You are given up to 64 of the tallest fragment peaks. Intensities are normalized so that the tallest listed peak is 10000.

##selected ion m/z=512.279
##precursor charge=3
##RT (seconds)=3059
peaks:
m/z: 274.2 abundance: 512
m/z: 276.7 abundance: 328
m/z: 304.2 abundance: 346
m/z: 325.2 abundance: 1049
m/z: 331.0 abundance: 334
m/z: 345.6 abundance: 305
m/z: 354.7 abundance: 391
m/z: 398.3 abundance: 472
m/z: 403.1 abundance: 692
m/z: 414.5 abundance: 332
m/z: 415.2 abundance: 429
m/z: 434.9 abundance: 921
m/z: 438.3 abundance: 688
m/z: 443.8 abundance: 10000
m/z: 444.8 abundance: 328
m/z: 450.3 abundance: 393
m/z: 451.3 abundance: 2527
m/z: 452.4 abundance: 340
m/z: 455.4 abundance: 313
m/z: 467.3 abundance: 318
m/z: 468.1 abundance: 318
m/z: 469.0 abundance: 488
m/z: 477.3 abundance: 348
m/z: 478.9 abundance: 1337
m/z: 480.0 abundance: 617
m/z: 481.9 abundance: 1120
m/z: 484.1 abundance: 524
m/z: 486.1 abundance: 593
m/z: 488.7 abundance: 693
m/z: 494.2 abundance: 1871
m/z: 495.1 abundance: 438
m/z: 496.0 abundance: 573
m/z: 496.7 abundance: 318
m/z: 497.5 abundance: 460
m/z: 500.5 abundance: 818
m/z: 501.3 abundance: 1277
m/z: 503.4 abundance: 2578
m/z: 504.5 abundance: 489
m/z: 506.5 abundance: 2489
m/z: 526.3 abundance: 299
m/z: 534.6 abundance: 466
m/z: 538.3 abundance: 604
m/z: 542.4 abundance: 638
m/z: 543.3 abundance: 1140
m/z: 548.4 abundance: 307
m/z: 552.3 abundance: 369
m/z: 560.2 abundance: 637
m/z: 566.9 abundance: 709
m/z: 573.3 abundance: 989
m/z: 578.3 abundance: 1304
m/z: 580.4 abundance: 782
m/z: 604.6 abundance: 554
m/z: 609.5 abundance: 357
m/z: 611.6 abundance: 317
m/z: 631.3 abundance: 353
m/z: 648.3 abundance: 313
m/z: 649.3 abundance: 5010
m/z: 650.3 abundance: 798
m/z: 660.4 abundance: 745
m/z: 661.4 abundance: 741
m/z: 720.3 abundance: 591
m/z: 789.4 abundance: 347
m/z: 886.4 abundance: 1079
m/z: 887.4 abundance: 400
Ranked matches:
1) [+304.2071]-AMAAPESGLEVR, 99%
Modifications: a TMTpro tag on the N-terminus
Chemical formula: C59[13C]7H112N16[15N]2O21S
Calculated mass: 1533.8146 Da
Bond coverage: 7 of 11
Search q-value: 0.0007
Protein match: Segment polarity protein dishevelled homolog DVL-2 (DVL2, O14641)
Location: 429-440
Organism: Homo sapiens
Peaks accounted for: y2 = 274.2, b4²⁺ = 325.2, y8-H2O²⁺ = 434.9, y8²⁺ = 443.8, b7²⁺ = 481.9, b8-H2O²⁺ = 501.3, y5 = 573.3, b3 = 578.3, y11²⁺ = 580.4, b4 = 649.3, b4+i = 650.3, y6 = 660.4, y7 = 789.4, y8 = 886.4, y8+i = 887.4

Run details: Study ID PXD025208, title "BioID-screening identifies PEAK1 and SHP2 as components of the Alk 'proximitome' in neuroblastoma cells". The biological source of the sample is Homo sapiens. Digest: trypsin. Which instrument and fragmentation? Orbitrap Fusion Lumos and CID. Fragment m/z values are accurate only to about 0.5.